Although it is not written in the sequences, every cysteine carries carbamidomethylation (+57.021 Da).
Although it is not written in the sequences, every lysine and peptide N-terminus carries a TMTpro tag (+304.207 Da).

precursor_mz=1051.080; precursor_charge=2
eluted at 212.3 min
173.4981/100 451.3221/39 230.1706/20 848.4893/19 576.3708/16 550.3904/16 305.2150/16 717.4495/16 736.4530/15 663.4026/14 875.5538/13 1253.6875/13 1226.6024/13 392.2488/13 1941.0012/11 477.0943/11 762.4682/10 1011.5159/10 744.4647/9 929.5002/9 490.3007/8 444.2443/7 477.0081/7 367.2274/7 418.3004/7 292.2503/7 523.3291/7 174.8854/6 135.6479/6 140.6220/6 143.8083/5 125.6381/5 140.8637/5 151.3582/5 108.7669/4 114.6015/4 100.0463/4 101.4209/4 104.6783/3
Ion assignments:
| m/z | ion |
|---|---|
| 451.3221 | y1+ |
| 550.3904 | y2+ |
| 736.4530 | y4+ |
| 1011.5159 | y6+ |
| 1226.6024 | y9+ |
| 392.2488 | b1+ |
| 576.3708 | b3+ |
| 663.4026 | b4+ |
| 762.4682 | b5+ |
| 875.5538 | b6+ |
| 744.4647 | b5-H2O+ |
| 305.2150 | cleaved tag |
Sequences that fit:
  SLASVLSGACDGEVK, 0.99
Modified residues: only the fixed ones; Formula: C77[13C]14H155N19[15N]4O30S; Calculated mass: 2100.1382 Da; Explained intensity: 38%; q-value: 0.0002; Protein match: DDB1- and CUL4-associated factor 13 (Dcaf13, Q6PAC3); Species: Mus musculus

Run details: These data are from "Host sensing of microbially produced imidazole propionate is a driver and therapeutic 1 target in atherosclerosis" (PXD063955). Source species: Mus musculus. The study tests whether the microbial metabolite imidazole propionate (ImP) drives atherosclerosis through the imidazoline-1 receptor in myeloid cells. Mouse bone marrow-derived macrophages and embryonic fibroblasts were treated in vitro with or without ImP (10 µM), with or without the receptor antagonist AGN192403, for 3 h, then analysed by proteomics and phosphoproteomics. The proteins had been digested by trypsin. The instrument in this experiment was Orbitrap Fusion; ions were fragmented by HCD.